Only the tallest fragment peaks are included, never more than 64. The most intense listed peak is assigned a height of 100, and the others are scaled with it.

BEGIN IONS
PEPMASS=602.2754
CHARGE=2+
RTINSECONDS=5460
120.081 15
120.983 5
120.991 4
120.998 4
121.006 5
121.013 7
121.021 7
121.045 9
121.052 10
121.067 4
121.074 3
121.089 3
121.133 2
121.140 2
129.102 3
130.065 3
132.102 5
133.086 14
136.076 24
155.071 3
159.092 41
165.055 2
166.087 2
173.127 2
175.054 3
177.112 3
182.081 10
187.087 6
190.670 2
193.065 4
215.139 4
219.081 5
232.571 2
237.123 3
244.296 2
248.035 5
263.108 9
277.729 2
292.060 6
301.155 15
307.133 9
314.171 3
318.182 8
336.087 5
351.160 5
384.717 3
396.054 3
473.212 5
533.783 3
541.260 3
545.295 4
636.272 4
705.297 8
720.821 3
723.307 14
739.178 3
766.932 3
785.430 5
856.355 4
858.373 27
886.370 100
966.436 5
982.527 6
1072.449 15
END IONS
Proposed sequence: SRNDYSYWL - high
Chemical formula: C55H74N14O17; Observed mass: 1202.536 Da
Ion assignments: 132.102 (y1); 136.076 (imm. Y); 159.092 (imm. W); 318.182 (y2); 473.212 (b4); 636.272 (b5); 705.297 (b6-H2O); 723.307 (b6); 858.373 (a7); 886.370 (b7); 1072.449 (b8)

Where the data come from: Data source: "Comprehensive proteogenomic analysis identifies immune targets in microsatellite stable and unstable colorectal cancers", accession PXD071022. This sample is of Homo sapiens origin. Conditions of this sample: material: primary tumor tissue (colon); clinical group: colorectal adenocarcinoma; extract: HLA class I peptides (W6/32 immunoprecipitation). These peptides were analyzed without prior protease digestion. The instrument in this experiment was Orbitrap Ascend.